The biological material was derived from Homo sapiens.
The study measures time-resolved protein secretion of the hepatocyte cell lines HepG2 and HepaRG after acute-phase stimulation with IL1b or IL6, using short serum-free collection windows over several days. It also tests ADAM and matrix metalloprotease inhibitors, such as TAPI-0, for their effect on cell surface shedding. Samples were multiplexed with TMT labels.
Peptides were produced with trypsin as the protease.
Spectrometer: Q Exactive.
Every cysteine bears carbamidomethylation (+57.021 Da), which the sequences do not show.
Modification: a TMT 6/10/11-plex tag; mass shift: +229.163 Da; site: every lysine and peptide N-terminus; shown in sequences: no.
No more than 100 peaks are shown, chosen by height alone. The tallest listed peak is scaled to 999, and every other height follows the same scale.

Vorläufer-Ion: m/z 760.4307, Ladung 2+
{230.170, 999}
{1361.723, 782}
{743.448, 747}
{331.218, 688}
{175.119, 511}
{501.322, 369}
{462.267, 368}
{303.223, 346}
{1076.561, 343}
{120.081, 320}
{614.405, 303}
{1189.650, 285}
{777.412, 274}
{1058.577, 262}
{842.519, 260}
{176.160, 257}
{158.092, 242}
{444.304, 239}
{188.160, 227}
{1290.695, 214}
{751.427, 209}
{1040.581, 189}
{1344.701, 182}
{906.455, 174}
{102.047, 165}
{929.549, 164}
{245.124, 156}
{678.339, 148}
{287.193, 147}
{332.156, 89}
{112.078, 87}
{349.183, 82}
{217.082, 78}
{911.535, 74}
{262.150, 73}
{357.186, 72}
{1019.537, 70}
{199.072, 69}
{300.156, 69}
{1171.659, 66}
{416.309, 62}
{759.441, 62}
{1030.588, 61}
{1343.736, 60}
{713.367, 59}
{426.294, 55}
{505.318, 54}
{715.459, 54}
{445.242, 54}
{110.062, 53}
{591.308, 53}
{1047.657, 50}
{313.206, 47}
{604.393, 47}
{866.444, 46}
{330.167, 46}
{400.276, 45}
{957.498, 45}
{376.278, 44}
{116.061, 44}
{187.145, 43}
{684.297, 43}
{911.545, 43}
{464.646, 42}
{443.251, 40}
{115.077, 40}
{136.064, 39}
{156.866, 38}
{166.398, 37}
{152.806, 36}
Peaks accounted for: 175.119 (y(1)), 262.150 (y(2)), 349.183 (y(3)), 462.267 (y(4)), 591.308 (y(5)), 678.339 (y(6)), 777.412 (y(7)), 906.455 (y(8)), 1019.537 (y(9)), 1076.561 (y(10)), 1189.650 (y(11)), 331.218 (b(1)), 444.304 (b(2)), 501.322 (b(3)), 614.405 (b(4)), 743.448 (b(5)), 842.519 (b(6)), 929.549 (b(7)), 1058.577 (b(8)), 158.092 (y(1)-NH3), 245.124 (y(2)-NH3), 332.156 (y(3)-NH3), 445.242 (y(4)-NH3), 426.294 (b(2)-H2O), 911.535 (b(7)-H2O), 1040.581 (b(8)-H2O), 303.223 (a(1)), 416.309 (a(2)), 715.459 (a(5)), 751.427 (prec-H2O 2+), 199.072 (internal SE-H2O), 217.082 (internal SE), 300.156 (internal GLE), 330.167 (internal SEL), 230.170 (intact tag)
Leading candidate: TLGLEVSELSSR, confident
PTMs: only the fixed ones
Elemental formula: C62[13C]4H115N16[15N]O23
Calculated monoisotopic mass: 1518.8456 Da
Intensity explained: 69%
Cleavages seen: 11 of 11
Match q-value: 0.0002
Protein match: Protocadherin beta-12 (PCDHB12, Q9Y5F1)
Neutral mass: 1518.847 Da